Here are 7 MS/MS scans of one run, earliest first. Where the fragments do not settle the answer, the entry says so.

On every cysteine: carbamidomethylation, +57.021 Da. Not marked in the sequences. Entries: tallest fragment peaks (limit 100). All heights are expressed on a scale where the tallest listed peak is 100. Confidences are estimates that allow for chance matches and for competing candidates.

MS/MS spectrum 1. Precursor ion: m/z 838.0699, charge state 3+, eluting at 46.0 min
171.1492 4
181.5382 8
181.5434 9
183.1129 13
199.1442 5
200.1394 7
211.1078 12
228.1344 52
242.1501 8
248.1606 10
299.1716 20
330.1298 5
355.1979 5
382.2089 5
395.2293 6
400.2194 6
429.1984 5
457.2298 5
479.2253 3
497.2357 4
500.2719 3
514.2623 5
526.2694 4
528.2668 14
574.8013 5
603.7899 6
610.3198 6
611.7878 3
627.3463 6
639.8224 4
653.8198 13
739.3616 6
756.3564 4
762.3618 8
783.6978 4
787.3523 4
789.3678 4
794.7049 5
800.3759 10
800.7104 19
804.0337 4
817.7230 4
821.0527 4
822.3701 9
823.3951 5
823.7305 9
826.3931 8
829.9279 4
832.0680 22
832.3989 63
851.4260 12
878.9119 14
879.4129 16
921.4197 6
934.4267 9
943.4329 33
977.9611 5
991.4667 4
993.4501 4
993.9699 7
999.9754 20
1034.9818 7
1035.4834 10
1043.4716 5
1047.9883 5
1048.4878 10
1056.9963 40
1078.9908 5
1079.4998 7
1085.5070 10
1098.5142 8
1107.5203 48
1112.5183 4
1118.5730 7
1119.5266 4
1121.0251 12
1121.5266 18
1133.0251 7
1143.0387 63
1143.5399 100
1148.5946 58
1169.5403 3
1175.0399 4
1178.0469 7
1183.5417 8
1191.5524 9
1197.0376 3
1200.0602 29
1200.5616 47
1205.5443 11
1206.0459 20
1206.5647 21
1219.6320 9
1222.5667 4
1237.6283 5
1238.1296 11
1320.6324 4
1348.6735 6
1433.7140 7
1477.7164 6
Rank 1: not identified

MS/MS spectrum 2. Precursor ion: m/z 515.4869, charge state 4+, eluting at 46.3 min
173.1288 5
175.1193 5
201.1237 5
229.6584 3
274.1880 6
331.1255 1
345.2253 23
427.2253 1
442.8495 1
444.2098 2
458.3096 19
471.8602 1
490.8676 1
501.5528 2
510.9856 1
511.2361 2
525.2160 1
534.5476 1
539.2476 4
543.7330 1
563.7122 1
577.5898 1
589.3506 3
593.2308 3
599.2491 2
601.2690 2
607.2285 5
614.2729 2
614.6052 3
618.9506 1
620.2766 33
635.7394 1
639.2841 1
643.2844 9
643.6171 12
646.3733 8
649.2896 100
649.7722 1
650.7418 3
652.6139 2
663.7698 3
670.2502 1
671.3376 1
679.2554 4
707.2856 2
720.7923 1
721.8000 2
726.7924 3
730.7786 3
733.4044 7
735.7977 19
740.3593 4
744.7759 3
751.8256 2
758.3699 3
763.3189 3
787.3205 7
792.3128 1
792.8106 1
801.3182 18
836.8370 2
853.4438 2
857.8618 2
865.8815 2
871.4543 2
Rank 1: ISGADINSICQESGMLAVR and a calcium ion in place of two protons (+37.947 Da), position not fixed by the fragments - fairly confident
Peak identities:
a2: 173.13
y1: 175.12
b2: 201.12
y4^2: 229.66
y2: 274.19
int. SGAD: 331.13
y3: 345.23
b5: 444.21
y4: 458.31
prec-H2O^4: 510.99
prec-NH3^4: 511.24
y5: 589.35
y6: 646.37
b7: 671.34
y7: 733.40
b8-H2O: 740.36
y13^2: 751.83
b8: 758.37
b9-H2O: 853.44
y15^2: 865.88
b9: 871.45

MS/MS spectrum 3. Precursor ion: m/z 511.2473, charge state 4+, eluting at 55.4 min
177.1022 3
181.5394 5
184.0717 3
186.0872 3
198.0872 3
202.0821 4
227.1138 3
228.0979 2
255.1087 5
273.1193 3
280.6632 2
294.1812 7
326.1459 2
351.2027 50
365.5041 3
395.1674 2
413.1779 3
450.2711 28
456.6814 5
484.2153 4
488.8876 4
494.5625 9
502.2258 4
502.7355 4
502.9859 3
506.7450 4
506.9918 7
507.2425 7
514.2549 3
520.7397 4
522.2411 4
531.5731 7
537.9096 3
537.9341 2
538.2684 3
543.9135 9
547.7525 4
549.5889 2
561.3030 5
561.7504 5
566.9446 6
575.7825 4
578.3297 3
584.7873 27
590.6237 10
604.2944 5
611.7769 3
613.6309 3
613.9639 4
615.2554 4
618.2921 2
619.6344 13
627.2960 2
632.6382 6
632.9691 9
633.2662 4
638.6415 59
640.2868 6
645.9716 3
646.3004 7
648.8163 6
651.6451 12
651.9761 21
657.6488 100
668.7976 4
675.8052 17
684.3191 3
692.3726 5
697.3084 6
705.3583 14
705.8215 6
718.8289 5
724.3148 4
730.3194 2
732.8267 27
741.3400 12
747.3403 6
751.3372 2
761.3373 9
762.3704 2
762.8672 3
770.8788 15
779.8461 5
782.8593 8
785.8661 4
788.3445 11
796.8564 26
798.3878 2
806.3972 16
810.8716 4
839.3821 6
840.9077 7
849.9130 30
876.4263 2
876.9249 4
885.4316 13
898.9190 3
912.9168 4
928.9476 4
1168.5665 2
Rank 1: AGGSASAMLQPLLDNQVGFK + a calcium ion in place of two protons (+37.947 Da) (site open) - fairly confident
Peak identities:
int. GGS-H2O: 184.07
b3: 186.09
int. GGS: 202.08
b4-H2O: 255.11
b4: 273.12
y2: 294.18
b5-H2O: 326.15
y3: 351.20
b6-H2O: 413.18
y4: 450.27
b7-H2O: 484.22
b7: 502.23
prec-H2O^4: 506.75
prec-NH3^4: 506.99
prec-NH3^4 isotope: 507.24
y5-NH3: 561.30
y10-H2O^2: 575.78
y5: 578.33
y10^2: 584.79
b8-H2O: 615.26
b8: 633.27
y11^2: 648.82
y6: 692.37
y12^2: 705.36
y13-NH3^2: 762.37
y13-NH3^2 isotope: 762.87
y13^2: 770.88
y14^2: 806.40
y15-H2O^2: 840.91
y15^2: 849.91
y16-H2O^2: 876.43
y16-NH3^2: 876.92
y16^2: 885.43
y17^2: 928.95
y10: 1168.57

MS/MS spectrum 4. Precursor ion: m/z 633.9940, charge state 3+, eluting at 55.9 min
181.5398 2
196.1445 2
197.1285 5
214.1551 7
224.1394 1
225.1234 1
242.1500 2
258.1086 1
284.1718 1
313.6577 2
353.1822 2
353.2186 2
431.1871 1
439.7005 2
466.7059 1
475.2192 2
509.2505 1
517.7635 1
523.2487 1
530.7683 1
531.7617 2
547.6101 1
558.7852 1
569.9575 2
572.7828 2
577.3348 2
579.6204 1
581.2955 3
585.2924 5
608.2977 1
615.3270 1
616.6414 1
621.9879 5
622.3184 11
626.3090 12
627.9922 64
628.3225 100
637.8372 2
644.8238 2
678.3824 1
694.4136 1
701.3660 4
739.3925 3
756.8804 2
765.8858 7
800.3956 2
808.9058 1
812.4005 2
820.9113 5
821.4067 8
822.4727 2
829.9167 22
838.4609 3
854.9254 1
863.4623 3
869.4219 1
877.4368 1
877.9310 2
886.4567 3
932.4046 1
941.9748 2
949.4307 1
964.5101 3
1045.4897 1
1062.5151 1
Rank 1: QIQELVEAIVLPMNHK + a calcium ion in place of two protons (+37.947 Da) (site open) - fairly confident
Peak identities:
a2: 214.16
b2-H2O: 224.14
b2-NH3: 225.12
b2: 242.15
int. QE: 258.11
y2: 284.17
y5^2: 313.66
b3-NH3: 353.18
y5: 626.31
prec-H2O^3: 627.99
prec-NH3^3: 628.32
y11^2: 644.82
y12^2: 701.37
y6: 739.39
y13-H2O^2: 756.88
y13^2: 765.89
y14-H2O^2: 820.91
y14-NH3^2: 821.41
y14^2: 829.92
y7: 838.46
b15^2: 877.44
y15^2: 886.46
b8-NH3: 932.40
b8: 949.43
b9-NH3: 1045.49
b9: 1062.52

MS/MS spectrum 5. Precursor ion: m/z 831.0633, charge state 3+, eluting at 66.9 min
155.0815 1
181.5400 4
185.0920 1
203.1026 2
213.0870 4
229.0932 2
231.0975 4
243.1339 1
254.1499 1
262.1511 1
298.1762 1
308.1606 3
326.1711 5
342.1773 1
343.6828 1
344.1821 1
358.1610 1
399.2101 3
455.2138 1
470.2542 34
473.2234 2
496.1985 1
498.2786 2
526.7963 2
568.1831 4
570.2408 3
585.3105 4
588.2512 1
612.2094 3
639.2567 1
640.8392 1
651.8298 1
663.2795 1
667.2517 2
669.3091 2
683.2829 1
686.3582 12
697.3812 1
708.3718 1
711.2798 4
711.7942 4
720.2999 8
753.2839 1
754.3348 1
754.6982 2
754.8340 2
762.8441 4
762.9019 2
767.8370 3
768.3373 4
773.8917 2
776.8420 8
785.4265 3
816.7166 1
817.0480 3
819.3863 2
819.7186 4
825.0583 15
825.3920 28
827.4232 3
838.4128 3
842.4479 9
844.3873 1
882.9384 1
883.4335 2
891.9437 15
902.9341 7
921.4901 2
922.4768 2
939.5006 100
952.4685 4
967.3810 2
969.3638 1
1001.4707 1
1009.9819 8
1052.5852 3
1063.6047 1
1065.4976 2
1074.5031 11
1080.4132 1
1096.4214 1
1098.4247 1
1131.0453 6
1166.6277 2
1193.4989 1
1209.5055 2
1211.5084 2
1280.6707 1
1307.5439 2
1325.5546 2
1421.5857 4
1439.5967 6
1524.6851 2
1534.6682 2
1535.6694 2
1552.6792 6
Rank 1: ETIEDVEEMLNNLPGVTSVHSR + a sodium ion in place of a proton (+21.982 Da) (site open) - fairly confident
Peak identities:
int. PG: 155.08
a2: 203.10
b2-H2O: 213.09
int. NN: 229.09
b2: 231.10
int. IE: 243.13
int. PGV: 254.15
y2: 262.15
b3-H2O: 326.17
int. LNN: 342.18
y6^2: 343.68
b3: 344.18
int. IED: 358.16
y3: 399.21
b4-H2O: 455.21
y9^2: 470.25
b4: 473.22
y4: 498.28
y10^2: 526.80
b5-H2O: 570.24
y5: 585.31
b5: 588.25
y12^2: 640.84
b6-H2O: 669.31
y6: 686.36
y13^2: 697.38
y14^2: 762.90
y7: 785.43
prec-H2O^3: 825.06
prec-NH3^3: 825.39
y15^2: 827.42
y8: 842.45
y16^2: 902.93
y9-H2O: 921.49
y9-NH3: 922.48
y9: 939.50
y17^2: 952.47
b8: 967.38
y18-NH3^2: 1001.47
y18^2: 1009.98
y10: 1052.59
y19-H2O^2: 1065.50
y19^2: 1074.50
b9-H2O: 1080.41
b9: 1098.42
y20^2: 1131.05
y11: 1166.63
b10-H2O: 1193.50
b10: 1211.51
y12: 1280.67
b11-H2O: 1307.54
b11: 1325.55
b12-H2O: 1421.59
b12: 1439.60
a13: 1524.69
b13-H2O: 1534.67
b13-H2O isotope: 1535.67
b13: 1552.68

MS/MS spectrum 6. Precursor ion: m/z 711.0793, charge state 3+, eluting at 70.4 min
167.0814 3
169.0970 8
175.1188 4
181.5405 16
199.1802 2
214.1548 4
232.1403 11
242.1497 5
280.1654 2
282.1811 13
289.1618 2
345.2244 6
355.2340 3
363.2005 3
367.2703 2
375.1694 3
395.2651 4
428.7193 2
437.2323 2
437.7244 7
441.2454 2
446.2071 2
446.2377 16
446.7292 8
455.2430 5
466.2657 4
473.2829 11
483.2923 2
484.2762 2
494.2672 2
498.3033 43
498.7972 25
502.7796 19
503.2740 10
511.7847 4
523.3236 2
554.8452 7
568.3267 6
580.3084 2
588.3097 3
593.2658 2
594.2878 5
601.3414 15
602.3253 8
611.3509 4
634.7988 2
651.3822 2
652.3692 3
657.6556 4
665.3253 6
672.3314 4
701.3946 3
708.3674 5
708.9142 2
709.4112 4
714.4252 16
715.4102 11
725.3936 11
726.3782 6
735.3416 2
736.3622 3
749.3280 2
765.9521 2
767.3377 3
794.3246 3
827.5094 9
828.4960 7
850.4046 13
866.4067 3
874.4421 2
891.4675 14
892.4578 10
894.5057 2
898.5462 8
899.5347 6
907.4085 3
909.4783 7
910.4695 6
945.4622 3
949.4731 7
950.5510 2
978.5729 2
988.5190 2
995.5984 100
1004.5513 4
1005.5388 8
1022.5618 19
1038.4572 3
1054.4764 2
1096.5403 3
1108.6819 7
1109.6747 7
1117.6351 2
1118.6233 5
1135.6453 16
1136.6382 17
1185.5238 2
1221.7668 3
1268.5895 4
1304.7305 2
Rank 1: QIIQQNPSLLPALLQQIGR via the M+1 peak - fairly confident
Peak identities:
int. PA: 169.10
y1: 175.12
a2: 214.15
y2: 232.14
b2: 242.15
int. LPA: 282.18
y3: 345.22
b3: 355.23
int. LLPA: 395.27
b4-NH3: 466.27
y4: 473.28
b4: 483.29
y9^2: 498.30
int. PALLQ: 523.32
y10^2: 554.85
y5: 601.34
b5: 611.35
int. PALLQQ: 651.38
b6-NH3: 708.37
y6: 714.43
b6: 725.39
y7: 827.51
b8-H2O: 891.47
b8-NH3: 892.46
y8: 898.55
b8: 909.48
y9-NH3: 978.57
y9: 995.60
b9-H2O: 1004.55
b9-NH3: 1005.54
b9: 1022.56
y10: 1108.68
b10-H2O: 1117.64
b10-NH3: 1118.62
b10: 1135.65
y11: 1221.77

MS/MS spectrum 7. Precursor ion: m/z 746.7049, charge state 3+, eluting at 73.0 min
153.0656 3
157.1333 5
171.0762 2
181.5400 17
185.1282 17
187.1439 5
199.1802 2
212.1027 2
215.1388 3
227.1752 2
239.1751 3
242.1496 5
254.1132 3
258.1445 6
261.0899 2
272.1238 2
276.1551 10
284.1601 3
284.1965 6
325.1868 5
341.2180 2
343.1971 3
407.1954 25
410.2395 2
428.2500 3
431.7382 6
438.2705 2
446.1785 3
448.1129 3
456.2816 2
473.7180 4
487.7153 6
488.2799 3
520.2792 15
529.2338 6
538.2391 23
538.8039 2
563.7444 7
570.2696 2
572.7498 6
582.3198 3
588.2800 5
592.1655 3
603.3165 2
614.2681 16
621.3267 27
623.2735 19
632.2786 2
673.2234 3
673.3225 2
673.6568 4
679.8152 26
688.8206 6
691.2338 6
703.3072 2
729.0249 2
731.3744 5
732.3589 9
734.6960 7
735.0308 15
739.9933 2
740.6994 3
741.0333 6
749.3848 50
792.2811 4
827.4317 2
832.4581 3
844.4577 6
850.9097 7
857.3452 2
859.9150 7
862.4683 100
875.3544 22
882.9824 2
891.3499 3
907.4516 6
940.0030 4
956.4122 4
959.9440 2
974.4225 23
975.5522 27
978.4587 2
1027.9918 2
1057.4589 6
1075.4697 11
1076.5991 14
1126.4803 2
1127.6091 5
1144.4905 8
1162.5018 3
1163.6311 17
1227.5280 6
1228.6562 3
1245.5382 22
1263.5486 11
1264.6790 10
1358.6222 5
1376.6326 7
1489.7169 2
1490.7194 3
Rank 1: not identified

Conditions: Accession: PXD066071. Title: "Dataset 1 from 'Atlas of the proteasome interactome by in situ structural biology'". Biological source: Homo sapiens. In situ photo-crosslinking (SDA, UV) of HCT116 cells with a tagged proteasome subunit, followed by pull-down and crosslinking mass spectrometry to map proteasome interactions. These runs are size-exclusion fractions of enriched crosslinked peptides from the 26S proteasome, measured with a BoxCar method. The sample: treatment: in situ SDA crosslinking with UV; fraction: SEC fraction 7. The peptides come from proteins digested with trypsin. Note that the instrument was Orbitrap Eclipse.